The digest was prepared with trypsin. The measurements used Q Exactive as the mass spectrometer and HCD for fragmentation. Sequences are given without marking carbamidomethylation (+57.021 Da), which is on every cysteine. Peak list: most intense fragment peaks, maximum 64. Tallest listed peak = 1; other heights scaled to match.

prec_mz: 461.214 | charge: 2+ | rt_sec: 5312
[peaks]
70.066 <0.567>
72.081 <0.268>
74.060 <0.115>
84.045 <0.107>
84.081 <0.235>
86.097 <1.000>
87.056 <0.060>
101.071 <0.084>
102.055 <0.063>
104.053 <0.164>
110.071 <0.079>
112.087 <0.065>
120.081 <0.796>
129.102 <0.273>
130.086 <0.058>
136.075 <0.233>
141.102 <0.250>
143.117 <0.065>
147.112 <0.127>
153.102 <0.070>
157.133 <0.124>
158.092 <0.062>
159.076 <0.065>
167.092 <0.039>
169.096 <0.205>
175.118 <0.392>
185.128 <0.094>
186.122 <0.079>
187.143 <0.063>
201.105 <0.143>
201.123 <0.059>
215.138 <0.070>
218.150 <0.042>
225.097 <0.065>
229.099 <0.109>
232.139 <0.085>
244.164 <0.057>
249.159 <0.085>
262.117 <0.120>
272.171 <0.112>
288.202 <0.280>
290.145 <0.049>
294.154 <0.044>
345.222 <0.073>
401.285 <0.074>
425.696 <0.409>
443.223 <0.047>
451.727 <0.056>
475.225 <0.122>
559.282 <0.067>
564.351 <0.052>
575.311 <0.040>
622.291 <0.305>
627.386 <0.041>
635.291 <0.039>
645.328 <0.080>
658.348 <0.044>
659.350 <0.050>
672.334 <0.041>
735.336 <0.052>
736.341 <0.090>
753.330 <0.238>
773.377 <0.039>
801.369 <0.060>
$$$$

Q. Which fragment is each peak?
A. 175.118 [y1 +R]; 290.145 [y2 +D]; 475.225 [y4 +NA]; 622.291 [y5 +F]; 753.330 [y6 +M]; 425.696 [y7(2+) +P]; 169.096 [b2 +AP]; 158.092 [y1-NH3]; 141.102 [a2]; 70.066 [imm P]; 87.056 [imm N]; 104.053 [imm M]; 112.087 [imm R-NH3]; 120.081 [imm F]

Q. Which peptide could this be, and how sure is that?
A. APMFNADR - 99%

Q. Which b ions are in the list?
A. b2.